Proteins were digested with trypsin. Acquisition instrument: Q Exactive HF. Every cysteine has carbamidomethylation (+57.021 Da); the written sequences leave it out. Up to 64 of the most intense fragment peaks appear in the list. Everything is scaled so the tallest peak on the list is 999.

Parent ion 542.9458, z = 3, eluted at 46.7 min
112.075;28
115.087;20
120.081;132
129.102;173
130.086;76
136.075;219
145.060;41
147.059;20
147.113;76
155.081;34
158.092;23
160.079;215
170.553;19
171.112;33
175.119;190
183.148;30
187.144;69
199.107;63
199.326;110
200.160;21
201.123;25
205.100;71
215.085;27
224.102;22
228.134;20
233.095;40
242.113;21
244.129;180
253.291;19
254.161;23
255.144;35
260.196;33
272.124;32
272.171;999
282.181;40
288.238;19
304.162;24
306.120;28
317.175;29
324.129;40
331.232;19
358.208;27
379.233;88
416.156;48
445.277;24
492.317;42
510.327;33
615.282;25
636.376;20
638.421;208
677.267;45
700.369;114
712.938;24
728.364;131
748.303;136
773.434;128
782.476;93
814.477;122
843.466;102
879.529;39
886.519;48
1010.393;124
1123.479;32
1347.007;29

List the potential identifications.
YDHFNAPGSPPLAIK 0.99

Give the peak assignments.
120.081,imm(F)
129.102,y1-H2O
130.086,y1-NH3
136.075,imm(Y)
147.113,y1
224.102,PGS-H2O internal
242.113,PGS internal
260.196,y2
282.181,PLA internal
331.232,y3
379.233,PPLA internal
416.156,b3
492.317,PPLAI internal
638.421,y6
677.267,b5
748.303,b6
782.476,y8
879.529,y9

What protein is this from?
Nuclear protein localization, putative (C4Q7T4), residues 260 to 274.